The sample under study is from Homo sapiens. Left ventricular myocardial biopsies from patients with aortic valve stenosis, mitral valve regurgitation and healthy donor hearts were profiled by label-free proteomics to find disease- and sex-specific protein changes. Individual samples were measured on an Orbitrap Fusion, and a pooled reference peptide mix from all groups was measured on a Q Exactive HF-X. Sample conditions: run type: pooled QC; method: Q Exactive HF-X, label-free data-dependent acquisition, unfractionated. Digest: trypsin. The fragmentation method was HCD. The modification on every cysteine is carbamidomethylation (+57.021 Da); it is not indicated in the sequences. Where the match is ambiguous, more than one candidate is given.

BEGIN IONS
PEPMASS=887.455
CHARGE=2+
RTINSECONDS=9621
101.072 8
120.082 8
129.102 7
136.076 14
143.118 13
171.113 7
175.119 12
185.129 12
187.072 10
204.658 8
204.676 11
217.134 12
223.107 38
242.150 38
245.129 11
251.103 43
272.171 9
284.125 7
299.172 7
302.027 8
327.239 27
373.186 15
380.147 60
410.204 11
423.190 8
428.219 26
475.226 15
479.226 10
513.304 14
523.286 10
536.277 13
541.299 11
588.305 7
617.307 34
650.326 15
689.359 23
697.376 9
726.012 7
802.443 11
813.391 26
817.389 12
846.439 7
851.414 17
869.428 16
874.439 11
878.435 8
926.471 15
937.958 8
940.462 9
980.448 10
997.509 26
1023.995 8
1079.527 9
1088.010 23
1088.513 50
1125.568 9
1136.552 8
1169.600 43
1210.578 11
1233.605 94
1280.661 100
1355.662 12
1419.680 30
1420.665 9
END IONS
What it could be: {"IAGIGEPGEVTDVIEM[Oxidation]K": "99%"}
Calculated mass: 1772.8866 Da; Cleavages seen: 9 of 16; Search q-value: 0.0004; Cleavage: one end was not made by the enzyme; Stretches of unproven order: I1-A2, G5-E6, E9-V10, T11-V13, E15-K17
Peaks accounted for: 129.102 (y_1-H2O), 185.129 (b_2), 242.150 (b_3), 284.125 (int GEP), 299.172 (int AGIG), 423.190 (y_3), 513.304 (a_6), 523.286 (b_6-H2O), 536.277 (y_4), 541.299 (b_6), 617.307 (y_11^2), 851.414 (y_7), 1079.527 (y_9), 1136.552 (y_10), 1169.600 (y_11-CH4SO), 1233.605 (y_11), 1355.662 (y_13-CH4SO), 1419.680 (y_13)